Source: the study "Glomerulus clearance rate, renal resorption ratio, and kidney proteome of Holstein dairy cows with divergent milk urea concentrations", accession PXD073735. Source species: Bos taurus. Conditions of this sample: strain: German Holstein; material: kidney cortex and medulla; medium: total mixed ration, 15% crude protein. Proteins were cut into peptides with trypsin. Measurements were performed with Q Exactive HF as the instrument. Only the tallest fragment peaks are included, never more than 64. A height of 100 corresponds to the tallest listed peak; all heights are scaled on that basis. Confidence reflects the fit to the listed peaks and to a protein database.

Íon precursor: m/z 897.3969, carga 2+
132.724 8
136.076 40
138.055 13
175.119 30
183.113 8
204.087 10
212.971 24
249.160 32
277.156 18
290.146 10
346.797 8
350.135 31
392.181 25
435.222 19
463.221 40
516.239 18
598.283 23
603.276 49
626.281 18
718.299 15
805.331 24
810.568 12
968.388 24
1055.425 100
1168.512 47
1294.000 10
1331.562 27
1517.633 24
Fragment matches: 175.119 y1, 290.146 y2, 516.239 y4, 603.276 y5, 718.299 y6, 805.331 y7, 968.388 y8, 1055.425 y9, 1168.512 y10, 1331.562 y11, 1517.633 y13, 277.156 b2, 392.181 b3, 463.221 b4, 626.281 b5, 249.160 a2, 435.222 a4, 598.283 a5, 350.135 int(YDA), 136.076 immonium Y
Candidate sequences: {"LYDAYISYSDSPEDR": 0.99}
Modifications: none
Elemental formula: C79H112N18O30
Monoisotopic mass: 1792.7792 Da
Precursor mass error: +0.0 ppm
Share of listed intensity explained: 87%
From protein: Single Ig and TIR domain containing (SIGIRR, A0A3Q1LRV5)
Taxon: Bos taurus
Observed mass: 1792.779 Da